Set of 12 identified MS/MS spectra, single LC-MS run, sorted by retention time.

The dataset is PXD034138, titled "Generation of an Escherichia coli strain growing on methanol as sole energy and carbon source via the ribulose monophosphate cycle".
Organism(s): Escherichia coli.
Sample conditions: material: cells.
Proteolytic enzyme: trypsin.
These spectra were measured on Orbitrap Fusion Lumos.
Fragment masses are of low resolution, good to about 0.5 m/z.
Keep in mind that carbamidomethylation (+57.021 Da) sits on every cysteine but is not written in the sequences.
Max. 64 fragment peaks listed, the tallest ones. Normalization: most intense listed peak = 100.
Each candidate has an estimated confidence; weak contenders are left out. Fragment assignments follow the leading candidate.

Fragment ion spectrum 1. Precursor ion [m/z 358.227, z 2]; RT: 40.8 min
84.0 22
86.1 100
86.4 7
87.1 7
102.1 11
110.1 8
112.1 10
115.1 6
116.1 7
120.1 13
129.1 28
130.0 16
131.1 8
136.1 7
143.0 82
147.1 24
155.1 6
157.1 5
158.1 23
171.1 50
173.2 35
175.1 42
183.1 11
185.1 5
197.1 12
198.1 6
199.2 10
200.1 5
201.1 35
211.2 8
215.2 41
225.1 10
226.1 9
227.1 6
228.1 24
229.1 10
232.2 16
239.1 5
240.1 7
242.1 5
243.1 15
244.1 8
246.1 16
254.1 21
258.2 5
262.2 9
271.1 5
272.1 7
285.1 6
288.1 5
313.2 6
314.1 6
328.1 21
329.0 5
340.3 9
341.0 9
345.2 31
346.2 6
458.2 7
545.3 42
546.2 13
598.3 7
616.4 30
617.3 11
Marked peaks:
mz,ion
86.1,L/I immonium
143.0,a2
157.1,y1-H2O
158.1,y1-NH3
171.1,b2
175.1,y1
232.2,y2
240.1,b3-H2O
258.2,b3
328.1,y3-NH3
345.2,y3
458.2,y4
545.3,y5
546.2,y5 iso1
598.3,y6-H2O
616.4,y6
617.3,y6 iso1
Best match: VASIIGR
Match probability: 99%
Explained intensity: 47%
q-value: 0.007
Order taken from the database: none

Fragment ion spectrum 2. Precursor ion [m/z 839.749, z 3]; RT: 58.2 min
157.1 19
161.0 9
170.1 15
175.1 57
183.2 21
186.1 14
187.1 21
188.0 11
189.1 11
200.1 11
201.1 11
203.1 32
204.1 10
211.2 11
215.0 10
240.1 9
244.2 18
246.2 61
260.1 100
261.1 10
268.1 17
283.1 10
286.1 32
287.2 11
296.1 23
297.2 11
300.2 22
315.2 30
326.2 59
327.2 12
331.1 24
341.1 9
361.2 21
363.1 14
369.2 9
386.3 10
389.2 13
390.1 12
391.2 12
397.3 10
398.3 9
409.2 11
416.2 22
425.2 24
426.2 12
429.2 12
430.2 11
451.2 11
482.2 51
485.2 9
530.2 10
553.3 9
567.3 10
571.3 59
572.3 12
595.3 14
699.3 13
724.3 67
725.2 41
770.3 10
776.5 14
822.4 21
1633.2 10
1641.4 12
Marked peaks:
mz,ion
175.1,a2
203.1,b2
246.2,y2
260.1,b3
286.1,y5++
361.2,y3
363.1,a4
391.2,b4
553.3,y5-H2O
571.3,y5
572.3,y5 iso1
699.3,y6
770.3,y7
Best match: MAGMAIDGKDKGEAENEAKPIDVK
Match probability: 90%
Explained intensity: 33%
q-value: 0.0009
Order taken from the database: M1-A2, A5-E17, P20-I21, V23-K24

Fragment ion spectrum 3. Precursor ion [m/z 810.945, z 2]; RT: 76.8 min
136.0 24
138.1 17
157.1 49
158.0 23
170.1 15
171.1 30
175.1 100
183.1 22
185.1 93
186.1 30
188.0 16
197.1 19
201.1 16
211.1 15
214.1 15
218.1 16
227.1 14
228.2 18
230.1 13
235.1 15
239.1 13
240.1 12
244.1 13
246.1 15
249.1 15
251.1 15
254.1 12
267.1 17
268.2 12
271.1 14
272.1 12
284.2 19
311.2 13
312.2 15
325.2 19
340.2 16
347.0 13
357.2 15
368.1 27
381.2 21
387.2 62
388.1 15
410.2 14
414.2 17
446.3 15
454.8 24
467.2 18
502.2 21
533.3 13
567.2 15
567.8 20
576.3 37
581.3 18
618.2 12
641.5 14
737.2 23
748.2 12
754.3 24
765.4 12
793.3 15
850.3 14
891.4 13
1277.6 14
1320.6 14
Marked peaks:
mz,ion
157.1,a2
175.1,y1
185.1,b2
284.2,b3
387.2,y3
388.1,y3 iso1
454.8,y7++
502.2,y4
567.2,b6-NH3
576.3,y9++
850.3,b8
1320.6,y11-NH3
Best match: LAVADNEHLRDVLR
Match probability: 99%
Explained intensity: 35%
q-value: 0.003
Order taken from the database: L1-A2, A4-D5, N6-E7, L9-R10, V12-L13

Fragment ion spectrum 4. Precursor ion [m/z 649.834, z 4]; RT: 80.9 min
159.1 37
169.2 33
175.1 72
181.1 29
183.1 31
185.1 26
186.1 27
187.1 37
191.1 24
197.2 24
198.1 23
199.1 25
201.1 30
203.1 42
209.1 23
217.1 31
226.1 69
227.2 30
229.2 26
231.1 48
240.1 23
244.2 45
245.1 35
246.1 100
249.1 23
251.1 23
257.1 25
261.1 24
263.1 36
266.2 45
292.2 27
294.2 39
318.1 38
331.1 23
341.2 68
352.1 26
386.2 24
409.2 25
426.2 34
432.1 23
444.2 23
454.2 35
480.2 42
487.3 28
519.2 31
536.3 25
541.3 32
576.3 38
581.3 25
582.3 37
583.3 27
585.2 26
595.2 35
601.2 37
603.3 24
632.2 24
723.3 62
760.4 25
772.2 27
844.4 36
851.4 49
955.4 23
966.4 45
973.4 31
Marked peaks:
mz,ion
181.1,y3++
209.1,b2-NH3
226.1,b2
246.1,y2
292.2,b5++
519.2,y5
576.3,y6
582.3,b5
844.4,b7
955.4,y9 or b8-H2O
973.4,b8
Best match: KPQDLFDEFAGKHKEHLGTGDVK
Match probability: 90%
Explained intensity: 20%
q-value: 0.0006
Order taken from the database: K1-P2, Q3-L5, F6-D7, F9-L17, T19-G20, V22-K23

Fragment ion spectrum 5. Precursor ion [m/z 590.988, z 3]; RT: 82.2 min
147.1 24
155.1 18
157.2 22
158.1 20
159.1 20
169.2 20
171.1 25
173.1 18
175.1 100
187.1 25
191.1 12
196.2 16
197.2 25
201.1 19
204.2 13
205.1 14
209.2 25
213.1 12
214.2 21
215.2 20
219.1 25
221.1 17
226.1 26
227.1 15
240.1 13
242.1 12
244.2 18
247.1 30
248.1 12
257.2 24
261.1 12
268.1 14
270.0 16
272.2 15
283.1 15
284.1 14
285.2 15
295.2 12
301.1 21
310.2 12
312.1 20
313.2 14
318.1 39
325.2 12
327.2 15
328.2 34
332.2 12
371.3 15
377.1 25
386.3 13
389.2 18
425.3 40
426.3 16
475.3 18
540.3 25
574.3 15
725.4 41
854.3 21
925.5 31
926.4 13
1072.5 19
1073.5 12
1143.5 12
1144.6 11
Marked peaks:
mz,ion
175.1,y1
213.1,y3++
226.1,b2-H2O
244.2,b2
283.1,b3-H2O
301.1,b3
312.1,y2
386.3,a4
425.3,y3
540.3,y4
725.4,y6
854.3,y7
925.5,y8
926.4,y8 iso1
1072.5,y9
1073.5,y9 iso1
1143.5,y10
Best match: DKGLLTAFAEGKDIHR
Match probability: 99%
Explained intensity: 34%
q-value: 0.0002
Order taken from the database: D1-K2, L4-T6, G11-K12

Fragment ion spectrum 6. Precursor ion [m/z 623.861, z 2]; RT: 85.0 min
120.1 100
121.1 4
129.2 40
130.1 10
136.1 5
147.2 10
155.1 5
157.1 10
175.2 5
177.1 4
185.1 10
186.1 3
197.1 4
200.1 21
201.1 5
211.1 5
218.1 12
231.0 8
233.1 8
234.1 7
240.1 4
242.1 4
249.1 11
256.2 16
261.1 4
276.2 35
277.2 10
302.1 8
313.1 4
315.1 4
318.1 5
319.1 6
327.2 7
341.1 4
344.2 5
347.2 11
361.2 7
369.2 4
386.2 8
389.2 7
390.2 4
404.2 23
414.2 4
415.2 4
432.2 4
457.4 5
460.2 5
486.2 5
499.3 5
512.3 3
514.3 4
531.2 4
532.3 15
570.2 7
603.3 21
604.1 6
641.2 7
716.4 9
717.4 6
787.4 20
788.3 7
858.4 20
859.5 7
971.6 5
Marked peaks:
mz,ion
120.1,F immonium
129.2,b2
147.2,y1
200.1,y2-H2O
218.1,y2
276.2,b3
347.2,y3
361.2,a4
386.2,y4-H2O
389.2,b4
404.2,y4
432.2,a5
460.2,b5
514.3,y5-H2O
531.2,b6
532.3,y5
603.3,y6
604.1,y6 iso1
716.4,y7
787.4,y8
788.3,y8 iso1
858.4,y9
859.5,y9 iso1
971.6,y10
Best match: AGFLAAIAKGEAK
Match probability: 99%
Explained intensity: 63%
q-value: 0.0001
Order taken from the database: A1-G2

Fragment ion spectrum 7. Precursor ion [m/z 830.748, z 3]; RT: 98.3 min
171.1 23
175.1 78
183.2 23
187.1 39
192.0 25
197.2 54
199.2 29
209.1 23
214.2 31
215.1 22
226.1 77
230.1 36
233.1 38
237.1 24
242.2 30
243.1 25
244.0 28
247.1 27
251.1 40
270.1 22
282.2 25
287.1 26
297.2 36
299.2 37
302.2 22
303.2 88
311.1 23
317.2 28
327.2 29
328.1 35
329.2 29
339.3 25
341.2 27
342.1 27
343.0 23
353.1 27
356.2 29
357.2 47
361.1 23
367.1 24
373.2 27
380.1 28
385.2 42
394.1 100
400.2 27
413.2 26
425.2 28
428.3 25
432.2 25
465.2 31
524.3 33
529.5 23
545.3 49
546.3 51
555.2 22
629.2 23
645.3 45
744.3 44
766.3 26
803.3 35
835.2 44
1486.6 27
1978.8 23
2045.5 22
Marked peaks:
mz,ion
233.1,b4++
242.2,y2-H2O
251.1,a2
299.2,y3-H2O
317.2,y3
373.2,y7++
394.1,b3
432.2,y4
465.2,b4
529.5,y10++
546.3,y5
645.3,y6
744.3,y7
1486.6,b14-H2O
Best match: YDDACDPKQAVAVANKVVNDGIK
Match probability: 90%
Explained intensity: 25%
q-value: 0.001
Order taken from the database: Y1-D3, C5-V13, A14-K16, G21-K23

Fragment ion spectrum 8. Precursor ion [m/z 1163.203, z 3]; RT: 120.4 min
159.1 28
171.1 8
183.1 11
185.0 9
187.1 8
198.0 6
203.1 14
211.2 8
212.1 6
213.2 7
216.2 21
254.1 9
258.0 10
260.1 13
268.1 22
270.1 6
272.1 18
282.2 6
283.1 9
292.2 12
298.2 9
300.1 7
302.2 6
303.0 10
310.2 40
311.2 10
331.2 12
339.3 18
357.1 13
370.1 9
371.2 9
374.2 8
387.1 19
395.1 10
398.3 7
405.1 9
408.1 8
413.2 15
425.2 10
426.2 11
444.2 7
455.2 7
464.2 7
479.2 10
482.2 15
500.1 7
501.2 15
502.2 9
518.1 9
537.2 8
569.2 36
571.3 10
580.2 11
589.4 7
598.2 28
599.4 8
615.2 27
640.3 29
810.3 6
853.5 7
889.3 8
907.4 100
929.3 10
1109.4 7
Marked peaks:
mz,ion
159.1,W immonium
198.0,b2-H2O
213.2,y3++
216.2,b2
292.2,y2-H2O
310.2,y2
370.1,b4-NH3
387.1,b4
408.1,y3-NH3
425.2,y3
464.2,y4-H2O
482.2,y4
500.1,b5-H2O
501.2,b5-NH3
518.1,b5
569.2,y5
571.3,b6-H2O
589.4,b11++
640.3,y6
810.3,y8
889.3,y9-H2O
907.4,y9
1109.4,y11
Best match: SQGNMAVTYKPLSDSDWQELGASDPGLASGDYK
Match probability: 90%
Explained intensity: 48%
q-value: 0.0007
Order taken from the database: S1-Q2, G3-N4, A6-P11, L12-A22, S23-D24, G26-L27, Y32-K33

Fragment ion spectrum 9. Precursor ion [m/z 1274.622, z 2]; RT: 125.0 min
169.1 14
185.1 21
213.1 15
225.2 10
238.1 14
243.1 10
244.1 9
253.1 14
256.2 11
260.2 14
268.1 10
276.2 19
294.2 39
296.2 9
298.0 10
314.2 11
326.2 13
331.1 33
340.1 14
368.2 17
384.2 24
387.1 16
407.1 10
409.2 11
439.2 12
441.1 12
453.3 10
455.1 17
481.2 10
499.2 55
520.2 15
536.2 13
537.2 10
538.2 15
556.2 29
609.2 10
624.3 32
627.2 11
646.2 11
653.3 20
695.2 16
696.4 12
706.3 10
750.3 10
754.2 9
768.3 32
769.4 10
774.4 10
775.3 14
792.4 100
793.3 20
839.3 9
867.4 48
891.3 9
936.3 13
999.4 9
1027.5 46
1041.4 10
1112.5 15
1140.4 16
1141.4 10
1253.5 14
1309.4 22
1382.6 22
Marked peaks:
mz,ion
185.1,a2
213.1,b2
294.2,y2
296.2,b3-H2O
314.2,b3
409.2,y3
520.2,b5-H2O or y4-NH3
537.2,y4
538.2,b5
624.3,y5
653.3,b6
695.2,y6
750.3,b7-H2O
768.3,b7
769.4,b7 iso1
775.3,y7-NH3
792.4,y7
793.3,y7 iso1
839.3,a8
867.4,b8
891.3,y8
999.4,a9
1027.5,b9
1112.5,a10
1140.4,b10
1141.4,b10 iso1
1253.5,b11
1382.6,b12
Best match: IVTSHDDVCLIEFQVPASQDFK
Match probability: 99%
Explained intensity: 53%
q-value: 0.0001
Order taken from the database: I1-V2, S4-H5, F13-Q14, F21-K22

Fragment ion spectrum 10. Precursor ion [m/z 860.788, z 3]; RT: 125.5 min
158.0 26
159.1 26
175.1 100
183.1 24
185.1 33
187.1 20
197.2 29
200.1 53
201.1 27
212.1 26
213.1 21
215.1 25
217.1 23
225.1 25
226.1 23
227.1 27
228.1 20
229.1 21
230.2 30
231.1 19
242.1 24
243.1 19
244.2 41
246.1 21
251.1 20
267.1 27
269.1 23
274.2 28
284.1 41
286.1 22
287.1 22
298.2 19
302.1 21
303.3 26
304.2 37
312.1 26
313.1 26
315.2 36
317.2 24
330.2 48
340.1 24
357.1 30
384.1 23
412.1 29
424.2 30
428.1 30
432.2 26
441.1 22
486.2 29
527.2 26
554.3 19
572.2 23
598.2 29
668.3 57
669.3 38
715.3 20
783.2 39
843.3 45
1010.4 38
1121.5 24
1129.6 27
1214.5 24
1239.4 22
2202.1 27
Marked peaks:
mz,ion
158.0,y1-NH3
175.1,y1
225.1,b2-NH3
242.1,b2
286.1,y2-H2O
287.1,y2-NH3
304.2,y2
340.1,b3-NH3
357.1,b3
424.2,y3-NH3
428.1,b4
441.1,y3
554.3,y4
598.2,b6
668.3,y5
783.2,y6
843.3,b15++
1010.4,y8
1121.5,y9-NH3
1129.6,b10
1239.4,y10
Best match: LQDALGDRFLLVTQNIDNLHER
Match probability: 99%
Explained intensity: 37%
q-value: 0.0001
Order taken from the database: L1-Q2, L5-G6, D7-L10, L11-V12, T13-Q14

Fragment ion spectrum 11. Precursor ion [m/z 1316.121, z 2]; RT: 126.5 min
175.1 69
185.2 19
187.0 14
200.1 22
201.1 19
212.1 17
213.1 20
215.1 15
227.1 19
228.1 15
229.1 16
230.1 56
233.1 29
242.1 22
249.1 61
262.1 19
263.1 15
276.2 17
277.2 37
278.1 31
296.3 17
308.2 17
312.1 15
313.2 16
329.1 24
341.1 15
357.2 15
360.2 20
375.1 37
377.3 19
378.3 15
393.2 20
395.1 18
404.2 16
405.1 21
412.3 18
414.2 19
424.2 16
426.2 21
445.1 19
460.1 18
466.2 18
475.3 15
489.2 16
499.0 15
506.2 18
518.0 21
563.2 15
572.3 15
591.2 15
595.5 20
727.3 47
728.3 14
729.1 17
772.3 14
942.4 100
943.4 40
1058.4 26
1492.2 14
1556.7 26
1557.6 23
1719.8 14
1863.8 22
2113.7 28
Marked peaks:
mz,ion
175.1,y1
249.1,a2
276.2,y2
277.2,b2
360.2,b3-H2O
404.2,y3
489.2,b4-NH3
506.2,b4
942.4,y7
943.4,y7 iso1
1058.4,b9-NH3
1556.7,y13
1557.6,y13 iso1
1719.8,y14
1863.8,y16
Best match: LYTQVYSGYGESLIDYNFNQTR
Match probability: 99%
Explained intensity: 34%
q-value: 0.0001
Order taken from the database: L1-Y2, T3-Q4, V5-Y6, S7-G8, G10-D15, Y16-N19

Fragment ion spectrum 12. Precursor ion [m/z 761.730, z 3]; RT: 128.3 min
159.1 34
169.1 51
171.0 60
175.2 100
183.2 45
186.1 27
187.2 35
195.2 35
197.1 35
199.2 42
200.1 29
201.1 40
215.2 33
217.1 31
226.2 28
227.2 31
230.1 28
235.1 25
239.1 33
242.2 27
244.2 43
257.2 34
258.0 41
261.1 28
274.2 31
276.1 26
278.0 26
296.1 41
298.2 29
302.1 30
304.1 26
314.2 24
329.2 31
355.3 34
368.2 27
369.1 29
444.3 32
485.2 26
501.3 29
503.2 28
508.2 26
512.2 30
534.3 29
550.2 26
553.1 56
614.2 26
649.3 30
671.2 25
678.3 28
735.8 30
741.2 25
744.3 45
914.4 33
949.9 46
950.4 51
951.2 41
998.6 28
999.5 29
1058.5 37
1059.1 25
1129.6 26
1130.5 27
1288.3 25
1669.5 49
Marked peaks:
mz,ion
169.1,b2
175.2,y1
187.2,y3++
242.2,a3
274.2,y2
355.3,y3-H2O
444.3,y4
512.2,b10-H2O++
671.2,a7
735.8,y13++
950.4,y17++
998.6,y9
1058.5,y19++
1129.6,y10
Best match: APTDGEQDRALMQEALLAVVR
Match probability: 99%
Explained intensity: 25%
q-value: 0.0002
Order taken from the database: A1-P2, T3-D4, G5-D8, R9-L11, Q13-L17